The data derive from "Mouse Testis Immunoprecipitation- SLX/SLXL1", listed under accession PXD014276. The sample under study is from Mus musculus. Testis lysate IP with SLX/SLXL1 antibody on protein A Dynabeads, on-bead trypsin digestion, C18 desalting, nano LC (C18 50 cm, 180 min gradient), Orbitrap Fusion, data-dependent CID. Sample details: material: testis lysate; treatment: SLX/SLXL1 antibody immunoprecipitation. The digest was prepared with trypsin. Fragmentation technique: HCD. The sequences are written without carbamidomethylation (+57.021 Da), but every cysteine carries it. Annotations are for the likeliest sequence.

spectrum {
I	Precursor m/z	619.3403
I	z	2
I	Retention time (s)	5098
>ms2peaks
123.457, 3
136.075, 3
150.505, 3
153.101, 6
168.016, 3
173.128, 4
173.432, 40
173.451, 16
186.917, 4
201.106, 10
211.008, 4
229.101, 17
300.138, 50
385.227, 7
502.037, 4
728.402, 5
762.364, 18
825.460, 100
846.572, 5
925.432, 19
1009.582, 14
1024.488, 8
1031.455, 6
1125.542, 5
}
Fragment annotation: y(7) (728.402); y(8) (825.460); y(10) (1009.582); b(2) (229.101); b(3) (300.138); a(2) (201.106)
Likeliest peptide: PMAIPGNATIPR, probability 85%
Intensity explained: 55% | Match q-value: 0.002